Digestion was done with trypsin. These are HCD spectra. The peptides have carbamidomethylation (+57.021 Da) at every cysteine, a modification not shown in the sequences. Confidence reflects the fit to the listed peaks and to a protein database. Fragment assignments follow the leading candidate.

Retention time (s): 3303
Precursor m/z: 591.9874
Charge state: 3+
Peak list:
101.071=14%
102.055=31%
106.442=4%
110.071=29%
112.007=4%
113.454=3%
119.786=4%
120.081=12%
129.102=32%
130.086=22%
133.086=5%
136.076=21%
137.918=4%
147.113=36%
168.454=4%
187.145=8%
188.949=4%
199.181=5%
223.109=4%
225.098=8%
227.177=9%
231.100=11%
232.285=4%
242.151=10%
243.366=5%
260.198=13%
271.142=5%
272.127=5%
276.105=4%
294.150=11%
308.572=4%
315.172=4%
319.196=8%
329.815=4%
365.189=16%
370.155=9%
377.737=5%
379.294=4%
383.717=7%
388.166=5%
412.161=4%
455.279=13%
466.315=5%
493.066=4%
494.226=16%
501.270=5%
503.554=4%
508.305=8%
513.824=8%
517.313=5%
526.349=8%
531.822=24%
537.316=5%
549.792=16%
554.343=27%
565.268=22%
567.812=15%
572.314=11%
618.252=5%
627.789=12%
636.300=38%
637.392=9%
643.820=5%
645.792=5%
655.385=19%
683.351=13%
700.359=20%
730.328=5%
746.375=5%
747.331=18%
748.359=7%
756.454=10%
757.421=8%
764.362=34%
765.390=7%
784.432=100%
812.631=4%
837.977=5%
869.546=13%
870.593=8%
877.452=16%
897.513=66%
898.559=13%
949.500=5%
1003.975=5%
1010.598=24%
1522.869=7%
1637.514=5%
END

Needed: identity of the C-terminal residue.
Lysine, K.

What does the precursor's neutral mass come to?
Subtract 1.00728 from the m/z and multiply the result by 3: 1772.940 Da.

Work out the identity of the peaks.
147.113 is y1, 294.150 is y2, 365.189 is y3, 494.226 is y4, 565.268 is y5, 636.300 is y6, 764.362 is y7, 877.452 is y8, 455.279 is b5, 554.343 is b6, 655.385 is b7, 784.432 is b8, 897.513 is b9, 1010.598 is b10, 129.102 is y1-H2O, 130.086 is y1-NH3, 501.270 is y5-CH4SO, 700.359 is y7-CH4SO, 747.331 is y7-NH3, 120.081 is b2-NH3++, 537.316 is b6-NH3, 319.196 is b7-H2O++, 383.717 is b8-H2O++, 526.349 is a6, 199.181 is internal LI-CO, 227.177 is internal LI, 231.100 is internal TE, 242.151 is internal IQ, 271.142 is internal QAA, 101.071 is imm Q, 102.055 is imm E

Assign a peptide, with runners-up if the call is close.
RVAGAVTELIQAAEAM(ox)K
Assignment confidence: almost certain, 99%

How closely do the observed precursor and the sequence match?
Against the calculated m/z of 591.9891, the error is -2.9 ppm.

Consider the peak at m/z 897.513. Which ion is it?
That's b9 at m/z 897.513, in other words the first 9 residues (RVAGAVTEL), charge 1+.

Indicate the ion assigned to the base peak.
The ion b8 accounts for m/z 784.432: the first 8 residues (RVAGAVTE), charge 1+.

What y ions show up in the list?
y1, y2, y3, y4, y5, y6, y7 and y8.